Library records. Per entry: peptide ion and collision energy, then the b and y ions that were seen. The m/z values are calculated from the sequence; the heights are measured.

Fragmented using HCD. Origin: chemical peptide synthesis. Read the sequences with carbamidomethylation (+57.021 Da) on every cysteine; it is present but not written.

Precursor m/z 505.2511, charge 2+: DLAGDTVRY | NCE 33
* 182.081/3 y1+
* 229.118/35 b2+
* 300.155/4 b3+
* 338.182/3 y2+
* 437.251/5 y3+
* 538.298/23 y4+
* 653.325/11 y5+
* 710.347/61 y6+
* 781.384/100 y7+

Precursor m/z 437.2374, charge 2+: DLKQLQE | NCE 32
* 148.060/90 y1+
* 229.118/24 b2+
* 276.119/12 y2+
* 357.213/28 b3+
* 485.272/100 b4+
* 598.356/58 b5+
* 645.357/59 y5+
* 726.414/5 b6+

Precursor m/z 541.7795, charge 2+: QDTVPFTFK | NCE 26
* 147.113/3 y1+
* 244.093/7 b2+
* 294.181/5 y2+
* 320.179/5 y5++
* 345.140/3 b3+
* 395.229/5 y3+
* 444.209/2 b4+
* 542.297/10 y4+
* 639.350/100 y5+
* 738.419/5 y6+
* 839.466/12 y7+
* 954.493/5 y8+

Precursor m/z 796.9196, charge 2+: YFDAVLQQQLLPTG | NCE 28
* 177.087/4 y2+
* 274.140/100 y3+
* 311.139/2 b2+
* 387.224/8 y4+
* 426.166/5 b3+
* 497.203/5 b4+
* 596.271/6 b5+
* 709.356/4 b6+
* 837.414/4 b7+
* 965.473/3 b8+
* 1093.531/7 b9+
* 1206.615/13 b10+
* 1319.699/6 b11+

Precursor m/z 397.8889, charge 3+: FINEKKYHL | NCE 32
* 132.102/15 y1+
* 261.160/7 b2+
* 269.161/61 y2+
* 409.232/15 y6++
* 432.224/29 y3+
* 466.253/100 y7++
* 522.795/34 y8++
* 560.319/31 y4+
* 688.414/36 y5+
* 817.457/20 y6+
* 931.500/17 y7+

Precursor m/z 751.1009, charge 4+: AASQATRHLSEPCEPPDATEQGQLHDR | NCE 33
* 143.081/11 b2+
* 175.119/33 y1+
* 214.106/6 y3++
* 230.114/2 b3+
* 270.648/4 y4++
* 290.146/18 y2+
* 358.172/2 b4+
* 363.188/7 y6++
* 412.212/14 b8++
* 427.205/35 y3+
* 429.209/4 b5+
* 468.754/9 b9++
* 488.567/6 y13+++
* 491.739/3 y8++
* 512.270/14 b10++
* 540.289/27 y4+
* 542.263/5 y9++
* 576.791/32 b11++
* 577.781/12 y10++
* 578.274/5 b16+++
* 617.276/3 y16+++
* 625.318/12 b12++
* 635.295/2 y11++
* 668.347/13 y5+
* 683.821/20 y12++
* 686.358/15 b7+
* 705.333/17 b13++
* 725.369/73 y6+
* 732.347/100 y13++
* 769.854/48 b14++
* 818.381/8 b15++
* 823.417/19 b8+
* 853.427/38 y7+
* 924.421/17 b17++
* 925.410/18 y16++
* 936.501/19 b9+
* 959.939/6 b18++
* 982.470/28 y8+
* 1023.533/11 b10+
* 1074.984/3 b20++
* 1083.518/20 y9+
* 1152.576/53 b11+
* 1154.555/24 y10+
* 1269.582/9 y11+
* 1366.635/16 y12+
* 1463.687/15 y13+
* 1465.676/6 y26++
* 1538.702/18 b14+

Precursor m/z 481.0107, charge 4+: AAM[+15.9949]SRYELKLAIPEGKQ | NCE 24
* 143.081/11 b2+
* 147.076/6 y1+
* 267.129/1 b5++
* 275.171/1 y2+
* 279.648/100 y5++
* 290.117/2 b3+
* 332.193/11 y3+
* 336.190/1 y6++
* 417.557/4 b11+++
* 455.252/6 b12+++
* 461.235/10 y4+
* 533.250/1 b5+
* 533.771/3 b9++
* 544.642/7 y14+++
* 548.840/2 y10++
* 558.288/70 y5+
* 590.313/9 b10++
* 593.654/24 y15+++
* 617.333/15 y16+++
* 625.832/38 b11++
* 671.372/1 y6+
* 682.374/15 b12++
* 742.409/1 y7+
* 825.356/3 b7+
* 938.440/9 b8+

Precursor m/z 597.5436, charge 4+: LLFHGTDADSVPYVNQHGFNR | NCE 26
* 175.119/2 y1+
* 227.175/2 b2+
* 411.204/31 y10+++
* 436.710/2 y7++
* 485.735/2 b9++
* 486.244/7 y8++
* 493.252/4 y4+
* 529.251/6 b10++
* 567.776/9 y9++
* 616.302/100 y10++
* 630.311/3 y5+
* 665.836/2 y11++
* 709.352/2 y12++
* 758.369/2 y6+
* 784.399/2 b7+
* 855.436/2 b8+
* 872.412/5 y7+
* 970.463/4 b9+
* 971.481/5 y8+
* 1057.495/14 b10+
* 1156.563/3 b11+

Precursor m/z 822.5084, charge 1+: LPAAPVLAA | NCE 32
* 161.092/4 y2+
* 211.144/24 b2+
* 274.176/31 y3+
* 282.181/50 b3+
* 353.218/70 b4+
* 373.245/3 y4+
* 450.271/24 b5+
* 470.297/100 y5+
* 541.334/16 y6+
* 549.340/95 b6+
* 662.424/38 b7+
* 709.424/16 y8+
* 733.461/18 b8+

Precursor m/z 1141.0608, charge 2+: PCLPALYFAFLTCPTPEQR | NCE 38
* 175.119/10 y1+
* 258.091/100 b2+
* 303.178/18 y2+
* 371.175/35 b3+
* 468.228/4 b4+
* 529.273/15 y4+
* 539.265/10 b5+
* 652.349/4 b6+
* 727.373/19 y6+
* 887.404/12 y7+
* 988.452/19 y8+
* 1101.536/13 y9+
* 1248.604/17 y10+
* 1319.641/17 y11+
* 1466.710/17 y12+
* 1629.773/10 y13+
* 1910.947/5 y16+

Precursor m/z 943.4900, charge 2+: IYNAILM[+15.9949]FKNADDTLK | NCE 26
* 147.113/29 y1+
* 260.197/19 y2+
* 277.155/13 b2+
* 361.245/37 y3+
* 391.198/35 b3+
* 462.235/100 b4+
* 476.271/42 y4+
* 575.319/50 b5+
* 591.298/5 y5+
* 656.334/11 y11++
* 662.336/12 y6+
* 688.403/15 b6+
* 712.876/14 y12++
* 748.395/22 y13++
* 776.378/40 y7+
* 805.416/55 y14++
* 835.438/6 b7+
* 870.437/4 b15++
* 886.948/17 y15++
* 904.473/35 y8+
* 982.507/5 b8+
* 1051.542/43 y9+
* 1198.577/39 y10+
* 1311.661/68 y11+
* 1410.709/12 b12+
* 1424.745/13 y12+

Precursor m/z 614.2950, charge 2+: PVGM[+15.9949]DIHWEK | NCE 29
* 147.113/34 y1+
* 197.128/59 b2+
* 254.150/10 b3+
* 276.155/17 y2+
* 383.681/7 b7++
* 462.235/34 y3+
* 476.721/10 b8++
* 516.234/34 y8++
* 541.242/21 b9++
* 565.769/24 y9++
* 599.294/28 y4+
* 712.378/24 y5+
* 766.355/31 b7+
* 827.405/14 y6+
* 952.435/17 b8+
* 1031.462/100 y8+
* 1081.477/10 b9+
* 1130.530/21 y9+

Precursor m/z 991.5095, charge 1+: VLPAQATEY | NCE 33
* 213.160/16 b2+
* 310.213/12 b3+
* 311.124/6 y2+
* 381.250/9 b4+
* 412.171/22 y3+
* 483.209/9 y4+
* 509.308/12 b5+
* 580.345/16 b6+
* 611.267/19 y5+
* 681.393/6 b7+
* 779.357/100 y7+
* 810.436/6 b8+
* 892.441/6 y8+

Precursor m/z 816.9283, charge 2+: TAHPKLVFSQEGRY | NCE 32
* 182.081/8 y1+
* 310.151/90 b3+
* 395.204/9 y3+
* 524.246/2 y4+
* 535.299/2 b5+
* 613.830/5 y10++
* 648.383/2 b6+
* 652.305/2 y5+
* 662.356/23 y11++
* 730.886/22 y12++
* 739.337/9 y6+
* 747.451/5 b7+
* 886.405/22 y7+
* 894.520/2 b8+
* 985.474/20 y8+
* 1098.558/20 y9+
* 1226.653/12 y10+
* 1238.653/1 b11+
* 1323.706/100 y11+